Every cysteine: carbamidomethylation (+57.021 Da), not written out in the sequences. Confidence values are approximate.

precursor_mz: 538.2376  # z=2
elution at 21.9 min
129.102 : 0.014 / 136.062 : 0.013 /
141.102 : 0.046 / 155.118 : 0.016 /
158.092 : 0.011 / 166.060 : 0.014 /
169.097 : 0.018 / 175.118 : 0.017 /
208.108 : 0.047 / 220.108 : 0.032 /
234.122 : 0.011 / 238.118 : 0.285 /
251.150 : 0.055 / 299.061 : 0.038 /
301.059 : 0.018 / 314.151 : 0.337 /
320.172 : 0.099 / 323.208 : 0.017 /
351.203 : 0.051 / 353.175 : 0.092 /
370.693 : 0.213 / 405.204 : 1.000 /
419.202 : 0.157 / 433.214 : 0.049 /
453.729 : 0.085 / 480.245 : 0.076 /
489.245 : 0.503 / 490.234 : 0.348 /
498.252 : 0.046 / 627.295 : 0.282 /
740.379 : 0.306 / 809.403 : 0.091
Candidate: APS(ph)IHGGSGGR (confidence 0.99)
Molecular formula: C40H67N16O17P
Theoretical neutral mass: 1074.4608 Da
Precursor error: -0.1 ppm
Bond coverage: 6 of 10
Protein: Keratin, type I cytoskeletal 19 (KRT19, P08727)
Residues whose order the peaks leave open: A1-P2, G7-G10
Peak identities:
129.102 : 0.014 (n/a) / 136.062 : 0.013 (n/a) /
141.102 : 0.046 (a2) / 155.118 : 0.016 (n/a) /
158.092 : 0.011 (y1-NH3) / 166.060 : 0.014 (n/a) /
169.097 : 0.018 (b2) / 175.118 : 0.017 (y1) /
208.108 : 0.047 (y5-H2O(2+)) / 220.108 : 0.032 (n/a) /
234.122 : 0.011 (n/a) / 238.118 : 0.285 (b3-H3PO4) /
251.150 : 0.055 (internal IH) / 299.061 : 0.038 (n/a) /
301.059 : 0.018 (n/a) / 314.151 : 0.337 (y7(2+)) /
320.172 : 0.099 (n/a) / 323.208 : 0.017 (n/a) /
351.203 : 0.051 (b4-H3PO4) / 353.175 : 0.092 (n/a) /
370.693 : 0.213 (y8(2+)) / 405.204 : 1.000 (y9-H3PO4(2+)) /
419.202 : 0.157 (n/a) / 433.214 : 0.049 (y5) /
453.729 : 0.085 (y10-H3PO4(2+)) / 480.245 : 0.076 (n/a) /
489.245 : 0.503 (parent-H3PO4(2+)) / 490.234 : 0.348 (y6) /
498.252 : 0.046 (n/a) / 627.295 : 0.282 (y7) /
740.379 : 0.306 (y8) / 809.403 : 0.091 (y9-H3PO4)

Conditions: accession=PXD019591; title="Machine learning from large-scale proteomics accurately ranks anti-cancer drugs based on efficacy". organism=Homo sapiens. Sample details: material: cancer cell line. The protease used was trypsin. MS used: Q Exactive Plus.